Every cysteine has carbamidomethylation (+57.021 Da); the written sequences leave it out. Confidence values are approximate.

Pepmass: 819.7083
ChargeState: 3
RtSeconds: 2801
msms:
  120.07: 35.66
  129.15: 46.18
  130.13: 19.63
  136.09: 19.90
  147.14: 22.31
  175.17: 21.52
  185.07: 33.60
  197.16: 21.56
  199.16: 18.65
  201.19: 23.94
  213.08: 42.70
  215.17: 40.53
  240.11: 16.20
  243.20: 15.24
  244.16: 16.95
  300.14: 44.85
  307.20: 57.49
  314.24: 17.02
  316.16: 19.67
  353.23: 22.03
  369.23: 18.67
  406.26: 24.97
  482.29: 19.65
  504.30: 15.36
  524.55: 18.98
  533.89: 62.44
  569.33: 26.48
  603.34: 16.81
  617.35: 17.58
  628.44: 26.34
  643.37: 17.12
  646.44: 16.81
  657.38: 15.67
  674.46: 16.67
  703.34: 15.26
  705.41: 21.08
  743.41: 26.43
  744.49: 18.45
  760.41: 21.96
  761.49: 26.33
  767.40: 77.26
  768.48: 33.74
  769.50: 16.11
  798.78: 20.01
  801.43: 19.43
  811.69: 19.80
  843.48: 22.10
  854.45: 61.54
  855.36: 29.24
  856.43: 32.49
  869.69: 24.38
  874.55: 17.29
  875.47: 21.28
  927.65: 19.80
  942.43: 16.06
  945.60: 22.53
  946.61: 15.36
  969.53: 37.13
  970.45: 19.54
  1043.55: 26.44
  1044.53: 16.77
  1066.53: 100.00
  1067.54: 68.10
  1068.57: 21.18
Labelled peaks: 147.14 is y1+ | 307.20 is y2+ | 406.26 is y3+ | 569.33 is y4+ | 767.40 is y6+ | 854.45 is y7+ | 969.53 is y8+ | 1066.53 is y9+ | 533.89 is y9++ | 243.20 is b2+ | 646.44 is b5+ | 761.49 is b6+ | 874.55 is b7+ | 945.60 is b8+ | 129.15 is y1-H2O+ | 353.23 is b3-H2O+ | 482.29 is b4-NH3+ | 628.44 is b5-H2O+ | 743.41 is b6-H2O+ | 215.17 is a2+ | 120.07 is imm F | 136.09 is imm Y | 768.48 is y6+ M+1 | 855.36 is y7+ M+1 | 946.61 is b8+ M+1 | 970.45 is y8+ M+1 | 1067.54 is y9+ M+1
Possible identities: {"ELQKFDLAEDSDPDSPTYVCK": 0.99}
Modifications: only the fixed ones | Formula: C106H161N25O40S | Intensity explained: 55% | Bonds covered: 13 of 20 | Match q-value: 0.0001 | Protein match: MACPF domain-containing protein (A0A913YFY8) | Taxon: Exaiptasia diaphana | Precursor neutral mass: 2456.103 Da | Stretches of unproven order: E1-L2, Q3-F5, E9-D12, P16-T17

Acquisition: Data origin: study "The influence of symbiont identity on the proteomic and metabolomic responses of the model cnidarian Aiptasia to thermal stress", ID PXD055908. organism=Exaiptasia diaphana. Sample details: material: host tissue fraction (symbionts removed). The proteins were cleaved with trypsin. Fragmentation by HCD; spectra measured on Orbitrap Fusion Lumos. Fragment m/z values are accurate only to about 0.5.